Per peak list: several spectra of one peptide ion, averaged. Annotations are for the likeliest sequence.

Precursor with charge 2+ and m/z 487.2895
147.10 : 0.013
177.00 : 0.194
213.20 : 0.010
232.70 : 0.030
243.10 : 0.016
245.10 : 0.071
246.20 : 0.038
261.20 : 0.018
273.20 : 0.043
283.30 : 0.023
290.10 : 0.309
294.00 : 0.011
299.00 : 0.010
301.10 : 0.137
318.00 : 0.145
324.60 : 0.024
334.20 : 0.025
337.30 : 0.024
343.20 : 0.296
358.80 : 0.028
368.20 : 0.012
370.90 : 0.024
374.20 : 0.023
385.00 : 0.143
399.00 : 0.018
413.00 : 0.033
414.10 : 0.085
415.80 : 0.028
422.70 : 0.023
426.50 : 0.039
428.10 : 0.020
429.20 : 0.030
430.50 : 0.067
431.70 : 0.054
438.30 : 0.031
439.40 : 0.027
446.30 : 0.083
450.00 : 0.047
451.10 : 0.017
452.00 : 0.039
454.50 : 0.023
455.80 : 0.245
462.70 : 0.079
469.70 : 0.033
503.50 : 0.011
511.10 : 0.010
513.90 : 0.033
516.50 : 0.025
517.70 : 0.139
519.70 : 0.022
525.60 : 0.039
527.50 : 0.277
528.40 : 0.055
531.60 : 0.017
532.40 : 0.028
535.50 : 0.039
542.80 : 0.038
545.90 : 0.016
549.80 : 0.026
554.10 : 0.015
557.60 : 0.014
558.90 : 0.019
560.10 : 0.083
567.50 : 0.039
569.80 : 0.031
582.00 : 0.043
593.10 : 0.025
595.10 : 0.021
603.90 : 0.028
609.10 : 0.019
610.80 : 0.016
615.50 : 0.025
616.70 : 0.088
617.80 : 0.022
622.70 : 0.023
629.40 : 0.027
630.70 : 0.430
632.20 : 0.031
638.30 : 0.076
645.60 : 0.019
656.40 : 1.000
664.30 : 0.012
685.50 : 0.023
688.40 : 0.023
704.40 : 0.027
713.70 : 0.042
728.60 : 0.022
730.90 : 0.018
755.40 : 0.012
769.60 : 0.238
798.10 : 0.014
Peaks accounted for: 343.20 -> y3 +PVK; 527.50 -> y5 +AI; 656.40 -> y6 +E; 769.60 -> y7 +L; 318.00 -> b3 +GFL; 429.20 -> b4-H2O; 177.00 -> a2; 290.10 -> a3; 528.40 -> y5 13C
Peptide call: GFLEAIPVK (prob. 98%)
Mods: none | Elemental formula: C47H76N10O12 | Protein: Anillin-related medial ring protein mid1 (mid1, P78953) | Location: 746-754 | Organism: Schizosaccharomyces pombe

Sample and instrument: Taxonomy: Schizosaccharomyces pombe. Tandem mass spectra were obtained by CID. Fragment m/z values are accurate only to about 0.5.